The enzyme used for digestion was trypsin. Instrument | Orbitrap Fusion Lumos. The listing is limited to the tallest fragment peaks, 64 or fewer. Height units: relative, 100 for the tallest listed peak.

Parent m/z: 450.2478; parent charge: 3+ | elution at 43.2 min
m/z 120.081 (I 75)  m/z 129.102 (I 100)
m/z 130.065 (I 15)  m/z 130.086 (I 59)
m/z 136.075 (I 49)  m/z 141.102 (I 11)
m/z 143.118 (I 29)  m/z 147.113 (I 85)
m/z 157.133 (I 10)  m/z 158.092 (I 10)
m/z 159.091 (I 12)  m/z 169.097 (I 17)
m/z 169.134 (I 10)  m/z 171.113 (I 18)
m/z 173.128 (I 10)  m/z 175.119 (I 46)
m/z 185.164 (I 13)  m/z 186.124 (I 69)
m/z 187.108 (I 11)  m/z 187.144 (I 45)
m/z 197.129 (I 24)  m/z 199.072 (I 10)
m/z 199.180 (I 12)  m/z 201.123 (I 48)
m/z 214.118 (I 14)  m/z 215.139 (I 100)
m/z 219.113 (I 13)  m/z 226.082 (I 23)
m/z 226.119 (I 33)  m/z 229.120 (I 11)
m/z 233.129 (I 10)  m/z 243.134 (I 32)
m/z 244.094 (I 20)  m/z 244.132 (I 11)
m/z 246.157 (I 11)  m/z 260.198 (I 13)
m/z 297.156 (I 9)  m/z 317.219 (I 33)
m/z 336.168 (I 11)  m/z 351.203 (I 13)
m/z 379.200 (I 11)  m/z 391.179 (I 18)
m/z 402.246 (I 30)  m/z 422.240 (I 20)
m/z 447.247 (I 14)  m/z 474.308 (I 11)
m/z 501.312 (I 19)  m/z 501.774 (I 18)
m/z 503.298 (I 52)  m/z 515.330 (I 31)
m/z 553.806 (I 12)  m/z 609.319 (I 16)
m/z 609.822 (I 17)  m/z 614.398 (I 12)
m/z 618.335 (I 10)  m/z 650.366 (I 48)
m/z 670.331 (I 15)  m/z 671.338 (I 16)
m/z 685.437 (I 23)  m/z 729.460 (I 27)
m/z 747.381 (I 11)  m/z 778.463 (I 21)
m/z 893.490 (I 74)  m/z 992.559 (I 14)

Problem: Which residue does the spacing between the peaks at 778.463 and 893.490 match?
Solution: Delta = 115.027; match: aspartate (D) (residue mass 115.027).

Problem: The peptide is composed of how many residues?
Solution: 11 residues long.

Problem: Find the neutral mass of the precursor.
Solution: Neutral mass = 3 × (m/z − 1.00728) = 1347.722 Da.

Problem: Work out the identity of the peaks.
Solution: immonium F 120.081, y1-H2O+ 129.102, y1-NH3+ 130.086, internal GI-CO 143.118, y1+ 147.113, immonium W 159.091, internal GI 171.113, internal NV-CO 186.124, internal NV 214.118, a2+ 215.139, internal EN-H2O 226.082, b2+ 243.134, internal EN 244.094, internal DK 244.132, y2+ 260.198, y3+ 317.219, internal FWG 391.179, y7++ 447.247, y4+ 503.298, y9++ 553.806, y10-H2O++ 609.319, y10-H2O++ isotope 609.822, y5+ 650.366, y6+ 778.463, y7+ 893.490, y8+ 992.559

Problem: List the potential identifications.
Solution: LENVDKFWGIK (prob. 0.99)

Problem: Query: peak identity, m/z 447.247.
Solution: What appears at m/z 447.247 is y7++, namely the last 7 residues (DKFWGIK), charge 2+.